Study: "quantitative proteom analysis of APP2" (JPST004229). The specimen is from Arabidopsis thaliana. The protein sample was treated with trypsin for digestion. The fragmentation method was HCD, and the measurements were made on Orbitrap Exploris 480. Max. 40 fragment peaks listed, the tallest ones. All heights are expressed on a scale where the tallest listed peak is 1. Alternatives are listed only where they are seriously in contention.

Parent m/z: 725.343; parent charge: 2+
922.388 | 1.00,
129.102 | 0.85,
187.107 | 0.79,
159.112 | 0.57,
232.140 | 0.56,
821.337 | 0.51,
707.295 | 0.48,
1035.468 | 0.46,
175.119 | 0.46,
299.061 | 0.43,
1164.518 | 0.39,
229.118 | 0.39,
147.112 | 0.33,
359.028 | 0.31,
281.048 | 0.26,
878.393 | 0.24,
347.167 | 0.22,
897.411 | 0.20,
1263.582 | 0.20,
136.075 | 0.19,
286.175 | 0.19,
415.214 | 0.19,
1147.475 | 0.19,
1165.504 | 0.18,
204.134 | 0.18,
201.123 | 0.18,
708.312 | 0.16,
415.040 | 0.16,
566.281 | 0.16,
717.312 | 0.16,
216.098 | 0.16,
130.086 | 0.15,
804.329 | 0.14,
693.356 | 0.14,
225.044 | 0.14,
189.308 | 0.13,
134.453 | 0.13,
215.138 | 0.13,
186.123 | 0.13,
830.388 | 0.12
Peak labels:
175.119 → y1
232.140 → y2
347.167 → y3
707.295 → y7
821.337 → y8
922.388 → y9
1035.468 → y10
1164.518 → y11
1263.582 → y12
187.107 → b2
286.175 → b3
415.214 → b4
1147.475 → y11-NH3
159.112 → a2
201.123 → VE-CO internal
215.138 → LT internal
216.098 → TN internal
229.118 → VE internal
Candidate peptides:
  SVVELTNGSSEDGR, near certain, 99%
Monoisotopic mass: 1448.6743 Da
Share of listed intensity explained: 59%
Measured neutral mass: 1448.671 Da
Order not shown by the fragments: S1-V2, G8-E11